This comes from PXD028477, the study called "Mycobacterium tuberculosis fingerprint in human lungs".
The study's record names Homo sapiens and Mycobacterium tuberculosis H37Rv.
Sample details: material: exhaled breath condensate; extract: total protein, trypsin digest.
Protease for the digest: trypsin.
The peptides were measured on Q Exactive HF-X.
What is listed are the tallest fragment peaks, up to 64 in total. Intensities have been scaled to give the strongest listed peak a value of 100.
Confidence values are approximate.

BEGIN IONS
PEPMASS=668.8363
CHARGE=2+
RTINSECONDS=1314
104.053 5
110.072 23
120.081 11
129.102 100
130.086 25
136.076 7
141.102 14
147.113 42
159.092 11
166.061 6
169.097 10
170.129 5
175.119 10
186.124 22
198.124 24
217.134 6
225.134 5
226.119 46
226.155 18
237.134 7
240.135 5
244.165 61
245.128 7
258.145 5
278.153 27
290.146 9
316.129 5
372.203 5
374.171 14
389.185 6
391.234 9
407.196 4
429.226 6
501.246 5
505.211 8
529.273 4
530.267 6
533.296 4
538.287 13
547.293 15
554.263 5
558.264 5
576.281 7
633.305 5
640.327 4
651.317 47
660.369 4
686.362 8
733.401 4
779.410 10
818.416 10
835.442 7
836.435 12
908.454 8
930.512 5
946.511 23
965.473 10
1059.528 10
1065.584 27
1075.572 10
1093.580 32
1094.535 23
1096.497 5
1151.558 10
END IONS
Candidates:
#1 GKWEK(cam)PFEMK: leaning, 70%
Precursor neutral mass: 1335.658 Da
Ions assigned: M immonium at 104.053, F immonium at 120.081, y1-H2O at 129.102, y1-NH3 at 130.086, y1 at 147.113, W immonium at 159.092, b2-NH3 at 169.097, b2 at 186.124, y2 at 278.153, b3 at 372.203, int. PFE at 374.171, y3-H2O at 389.185, y3 at 407.196, b4 at 501.246, int. PFEM at 505.211, b8^2+ at 530.267, y4 at 554.263, y8^2+ at 576.281, y5-H2O at 633.305, y9^2+ at 640.327, y5 at 651.317, b5 at 686.362, y6-H2O at 818.416, y6 at 836.435, y7 at 965.473, b8 at 1059.528, y8 at 1151.558